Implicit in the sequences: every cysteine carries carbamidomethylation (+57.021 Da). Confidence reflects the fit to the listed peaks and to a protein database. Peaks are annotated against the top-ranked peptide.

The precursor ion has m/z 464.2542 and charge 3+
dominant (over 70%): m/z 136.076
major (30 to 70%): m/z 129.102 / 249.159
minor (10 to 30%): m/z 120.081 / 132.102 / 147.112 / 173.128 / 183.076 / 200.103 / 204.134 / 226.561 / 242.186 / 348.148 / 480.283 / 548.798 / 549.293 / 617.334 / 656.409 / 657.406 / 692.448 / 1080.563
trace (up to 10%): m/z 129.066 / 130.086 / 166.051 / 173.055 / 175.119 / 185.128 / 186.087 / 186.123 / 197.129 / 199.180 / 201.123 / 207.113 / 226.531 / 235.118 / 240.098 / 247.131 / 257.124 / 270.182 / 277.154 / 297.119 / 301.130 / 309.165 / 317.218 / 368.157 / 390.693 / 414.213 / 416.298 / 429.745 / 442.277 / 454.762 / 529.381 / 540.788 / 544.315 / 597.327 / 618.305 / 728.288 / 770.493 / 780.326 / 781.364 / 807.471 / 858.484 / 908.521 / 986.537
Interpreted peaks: [(147.112, "y1"), (204.134, "y2"), (317.218, "y3"), (480.283, "y4"), (617.334, "y5"), (858.484, "y8"), (429.745, "y8^2"), (986.537, "y10"), (277.154, "b2"), (129.102, "y1-H2O"), (130.086, "y1-NH3"), (186.123, "y2-H2O"), (549.293, "y11-NH3^2"), (249.159, "a2"), (186.087, "internal GAG"), (200.103, "internal AGA"), (257.124, "internal QGA"), (414.213, "internal LHY"), (136.076, "imm. Y")]
Putative IDs:
1) YIQGAGALHYIGK - 99%
Modifications: none; Intensity explained: 50%; Bond coverage: 8 of 12; From protein: Glycerol dehydrogenase (gldA, A0ABX5QSK1); Protein positions: 11-23; Taxon: Fervidobacterium changbaicum; Observed mass: 1389.741 Da; Residues whose order the peaks leave open: Y1-I2, G4-A5, G6-L8

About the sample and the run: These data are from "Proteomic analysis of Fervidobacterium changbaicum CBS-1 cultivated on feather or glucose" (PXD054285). Sample species: Fervidobacterium changbaicum. The sample: strain: CBS-1; genome: CP026721. Cleaved with trypsin. Spectrometer: Orbitrap Exploris 480.